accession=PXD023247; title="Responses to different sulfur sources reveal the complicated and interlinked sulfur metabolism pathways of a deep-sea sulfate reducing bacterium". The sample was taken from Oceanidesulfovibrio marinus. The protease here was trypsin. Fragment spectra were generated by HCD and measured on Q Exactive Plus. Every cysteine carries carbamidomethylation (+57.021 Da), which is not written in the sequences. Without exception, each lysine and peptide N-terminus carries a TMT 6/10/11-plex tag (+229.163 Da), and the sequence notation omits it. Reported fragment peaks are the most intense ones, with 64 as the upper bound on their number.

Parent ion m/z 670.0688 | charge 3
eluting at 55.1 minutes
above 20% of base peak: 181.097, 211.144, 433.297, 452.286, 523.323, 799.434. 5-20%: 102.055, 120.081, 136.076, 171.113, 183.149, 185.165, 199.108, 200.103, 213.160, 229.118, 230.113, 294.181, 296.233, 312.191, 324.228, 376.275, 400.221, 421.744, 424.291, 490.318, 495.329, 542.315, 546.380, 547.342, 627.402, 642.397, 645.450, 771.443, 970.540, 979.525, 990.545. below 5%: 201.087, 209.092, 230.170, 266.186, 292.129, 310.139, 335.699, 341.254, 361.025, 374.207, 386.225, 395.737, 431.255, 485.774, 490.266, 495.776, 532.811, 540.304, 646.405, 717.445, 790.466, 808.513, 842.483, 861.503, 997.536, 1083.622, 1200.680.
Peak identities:
* 376.28 = y1 +K
* 433.30 = y2 +G
* 546.38 = y3 +L
* 645.45 = y4 +V
* 808.51 = y5 +Y
* 627.40 = b5
* 790.47 = b6 +Y
* 861.50 = b7 +A
* 990.55 = b8 +E
* 1200.68 = b10 +PL
* 102.06 = immonium E
* 136.08 = immonium Y
* 230.17 = cleaved tag
Candidate peptides:
  GIGVAYAEPLYVLGK - confident, 99%
Molecular formula: C90[13C]8H156N18[15N]2O24
Calculated mass: 2007.1810 Da
Share of listed intensity explained: 17%
Bonds covered: 9 of 14
Protein match: tRNA-specific 2-thiouridylase MnmA (mnmA, A0ABX6NMF9)
Location: 285-299
Organism: Oceanidesulfovibrio marinus